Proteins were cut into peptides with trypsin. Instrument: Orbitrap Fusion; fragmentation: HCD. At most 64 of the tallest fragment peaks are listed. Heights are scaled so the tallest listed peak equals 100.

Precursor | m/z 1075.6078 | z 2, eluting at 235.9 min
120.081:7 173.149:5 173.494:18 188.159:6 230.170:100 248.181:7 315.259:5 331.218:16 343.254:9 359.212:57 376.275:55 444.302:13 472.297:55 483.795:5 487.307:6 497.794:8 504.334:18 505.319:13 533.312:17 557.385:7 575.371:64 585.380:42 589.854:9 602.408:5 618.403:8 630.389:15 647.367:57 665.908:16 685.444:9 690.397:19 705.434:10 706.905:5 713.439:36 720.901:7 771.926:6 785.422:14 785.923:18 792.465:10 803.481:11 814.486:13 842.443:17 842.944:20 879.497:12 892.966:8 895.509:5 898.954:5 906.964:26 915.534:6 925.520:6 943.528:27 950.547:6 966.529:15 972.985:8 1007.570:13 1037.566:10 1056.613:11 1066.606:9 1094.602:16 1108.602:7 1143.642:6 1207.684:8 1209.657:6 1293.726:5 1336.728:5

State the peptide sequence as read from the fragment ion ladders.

With a charge of 2+, the precursor at m/z 1075.6078 amounts to 2149.201 Da as a neutral molecule.

For the y series, read from the C-terminus and start from water plus a proton (19.018):
y1 376.275: +357.257 = K(+229.16)
y2 504.334: +128.059 = Q
y3 575.371: +71.037 = A
y4 690.397: +115.026 = D
y5 803.481: +113.084 = L/I
y6 950.547: +147.066 = F
y7 1007.570: +57.023 = G
y8 1094.602: +87.032 = S
y9 1207.684: +113.082 = L/I
y10 1336.728: +129.044 = E
Gap from the last y ion to MH+: 813.48 = unidentified residues

b series from the N-terminal end, starting value H+ (1.007):
b1 359.212: +358.205 = E with the terminal +229.16
b2 472.297: +113.085 = L/I
b3 585.380: +113.083 = L/I
b4 713.439: +128.059 = Q
b5 814.486: +101.047 = T
b6 943.528: +129.042 = E
b7 1056.613: +113.085 = L/I
b8 1143.642: +87.029 = S

The spectrum matches (tmt)-ELLQTELSGFLDAQK(tmt), whose calculated mass is 2149.204 Da. Note that the steps do not separate L from I.

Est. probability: 0.99
Ion assignments: 230.170: intact tag, 575.371: y3, 359.212: b1, 472.297: b2, 376.275: y1, 585.380: b3, 713.439: b4, 943.528: b6, 690.397: y4, 504.334: y2, 331.218: a1, 1094.602: y8, 1007.570: y7, 444.302: a2, 814.486: b5, 1056.613: b7, 803.481: y5, 1066.606: prec-H2O^2, 685.444: a4, 1207.684: y9, 557.385: a3, 120.081: F immonium, 915.534: a6, 1143.642: b8, 950.547: y6, 925.520: b6-H2O, 487.307: y2-NH3, 1336.728: y10